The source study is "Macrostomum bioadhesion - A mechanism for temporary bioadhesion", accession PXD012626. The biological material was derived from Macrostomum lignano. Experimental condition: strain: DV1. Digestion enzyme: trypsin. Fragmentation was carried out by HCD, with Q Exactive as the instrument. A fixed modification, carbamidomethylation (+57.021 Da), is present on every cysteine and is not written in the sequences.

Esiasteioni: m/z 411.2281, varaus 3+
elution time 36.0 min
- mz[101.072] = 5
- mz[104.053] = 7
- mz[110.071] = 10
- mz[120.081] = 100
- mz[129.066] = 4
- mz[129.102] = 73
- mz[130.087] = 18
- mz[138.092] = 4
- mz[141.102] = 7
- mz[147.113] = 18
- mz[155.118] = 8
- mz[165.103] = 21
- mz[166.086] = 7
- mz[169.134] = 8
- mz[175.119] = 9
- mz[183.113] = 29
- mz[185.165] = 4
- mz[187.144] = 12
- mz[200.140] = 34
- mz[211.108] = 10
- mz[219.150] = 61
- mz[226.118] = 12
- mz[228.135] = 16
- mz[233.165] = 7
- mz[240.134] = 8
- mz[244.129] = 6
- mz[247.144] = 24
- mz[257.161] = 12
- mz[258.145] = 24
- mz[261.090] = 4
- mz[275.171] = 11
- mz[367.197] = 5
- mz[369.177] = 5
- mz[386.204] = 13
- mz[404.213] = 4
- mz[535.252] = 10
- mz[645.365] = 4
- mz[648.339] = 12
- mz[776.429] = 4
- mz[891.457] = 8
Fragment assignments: 101.072 = imm. Q; 104.053 = imm. M; 129.102 = y1-H2O; 130.087 = y1-NH3; 138.092 = y2++; 147.113 = y1; 200.140 = a2; 211.108 = b2-NH3; 228.135 = b2; 257.161 = y2-H2O; 258.145 = y2-NH3; 275.171 = y2; 386.204 = y3-H2O; 404.213 = y3; 535.252 = y4; 648.339 = y5; 776.429 = y6; 891.457 = y7
Assignment: LNLDKLMEQK
Chance of being right: 0.99
Calculated mass: 1230.6642 Da
Explained intensity: 45%
Backbone bonds with an ion: 8 of 9
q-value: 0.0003